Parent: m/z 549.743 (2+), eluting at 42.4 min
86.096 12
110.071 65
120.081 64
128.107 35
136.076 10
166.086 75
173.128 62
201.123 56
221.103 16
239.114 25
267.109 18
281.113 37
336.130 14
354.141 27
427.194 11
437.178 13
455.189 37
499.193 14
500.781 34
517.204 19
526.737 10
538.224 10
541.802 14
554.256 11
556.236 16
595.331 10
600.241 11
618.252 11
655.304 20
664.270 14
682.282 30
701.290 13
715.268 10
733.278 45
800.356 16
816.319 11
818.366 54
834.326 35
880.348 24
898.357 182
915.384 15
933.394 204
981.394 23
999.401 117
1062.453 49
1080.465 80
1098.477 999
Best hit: VTSEHTYDF
Estimated probability: 0.99
Modified residues: none; Formula: C49H67N11O18; Calculated mass: 1097.4666 Da; Explained intensity: 83%; Cleavages seen: 7 of 8; Protein's organism: Homo sapiens; Measured neutral mass: 1097.471 Da; Order taken from the database: S3-E4
Peak labels:
166.086  y1
281.113  y2
682.282  y5
898.357  y7
999.401  y8
201.123  b2
554.256  b5
655.304  b6
818.366  b7
933.394  b8
664.270  y5-H2O
880.348  y7-H2O
981.394  y8-H2O
800.356  b7-H2O
915.384  b8-H2O
173.128  a2
1098.477  precursor
221.103  internal HT-H2O
239.114  internal HT
267.109  internal EH
336.130  internal SEH-H2O
354.141  internal SEH
455.189  internal TSEH
517.204  internal HTYD
110.071  imm H
120.081  imm F
136.076  imm Y

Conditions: Source species: Homo sapiens. The sample: run type: fraction series; strain: SK-N-MC expressing HLA-A*02:01; material: cells; health: Ewing sarcoma; treatment: untreated; extract: HLA class I peptides (bb7.2 immunoprecipitation); fraction: 6. Enzyme field: none; sample not digested. The spectra were recorded on Orbitrap Fusion.